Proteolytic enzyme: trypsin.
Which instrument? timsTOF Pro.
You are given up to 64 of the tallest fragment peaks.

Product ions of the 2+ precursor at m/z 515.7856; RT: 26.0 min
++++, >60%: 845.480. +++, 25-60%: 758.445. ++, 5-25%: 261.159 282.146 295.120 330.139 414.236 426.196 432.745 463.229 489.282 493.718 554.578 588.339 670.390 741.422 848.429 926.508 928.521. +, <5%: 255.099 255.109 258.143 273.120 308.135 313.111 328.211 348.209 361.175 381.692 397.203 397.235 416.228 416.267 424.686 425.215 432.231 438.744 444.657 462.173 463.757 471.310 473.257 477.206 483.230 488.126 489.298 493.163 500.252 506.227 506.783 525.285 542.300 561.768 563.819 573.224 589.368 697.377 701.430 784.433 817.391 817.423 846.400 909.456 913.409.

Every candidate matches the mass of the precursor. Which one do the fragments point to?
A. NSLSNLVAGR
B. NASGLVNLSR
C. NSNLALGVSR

Answer: B (NASGLVNLSR). Matched b and y ions per candidate: 0 for A, 8 for B and 1 for C.

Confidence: 0.99
Explained peaks: b3-H2O at 255.109; SGL internal at 258.143; b3 at 273.120; b4-NH3 at 313.111; b4 at 330.139; y8-H2O^2 at 414.236; b5-H2O at 425.215; b5-NH3 at 426.196; y4 at 489.282; precursor-H2O^2 at 506.783; b6 at 542.300; y5 at 588.339; y6 at 701.430; y7-NH3 at 741.422; y7 at 758.445; y8 at 845.480